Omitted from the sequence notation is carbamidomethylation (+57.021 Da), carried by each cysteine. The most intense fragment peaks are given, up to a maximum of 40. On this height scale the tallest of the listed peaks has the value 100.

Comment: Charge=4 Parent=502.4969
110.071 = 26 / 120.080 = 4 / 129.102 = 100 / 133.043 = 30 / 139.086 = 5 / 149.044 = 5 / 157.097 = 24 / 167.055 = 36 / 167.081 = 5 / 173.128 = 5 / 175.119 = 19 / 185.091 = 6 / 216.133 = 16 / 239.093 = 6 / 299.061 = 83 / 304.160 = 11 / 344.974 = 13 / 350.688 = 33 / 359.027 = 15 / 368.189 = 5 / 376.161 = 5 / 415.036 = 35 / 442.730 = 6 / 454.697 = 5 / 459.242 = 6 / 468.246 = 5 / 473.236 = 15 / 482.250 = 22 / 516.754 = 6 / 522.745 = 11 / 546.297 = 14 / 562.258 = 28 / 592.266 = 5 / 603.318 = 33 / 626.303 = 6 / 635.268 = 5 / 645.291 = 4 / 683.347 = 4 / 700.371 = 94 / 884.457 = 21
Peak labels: 700.37 = y6+, 350.69 = y6++, 603.32 = y5+, 133.04 = imm(C(cam)), 562.26 = b9++, 110.07 = imm(H), 157.10 = int. PS-CO, 884.46 = y8+, 175.12 = y1+, 216.13 = b2+, 473.24 = b8-H2O++, 546.30 = y4+, 522.75 = y9++, 304.16 = y2+, 626.30 = b5+, 185.09 = int. PS, 442.73 = y8++, 376.16 = b3+, 167.08 = int. PS-H2O, 683.35 = y6-NH3+, 645.29 = b11-H2O++
Peptide call: SKCLHHSICPSPGNKER, 0.99
Molecular formula: C82H135N29O26S2
Monoisotopic mass: 2005.9574 Da
Cleavages seen: 10 of 16
Source protein: A-kinase anchor protein 4 (AKAP4, Q5JQC9)
Residues: 244-260

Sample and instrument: Species of origin: Homo sapiens. Recorded for this sample: material: ejaculated spermatozoa. The digesting enzyme was trypsin. Fragmentation | HCD.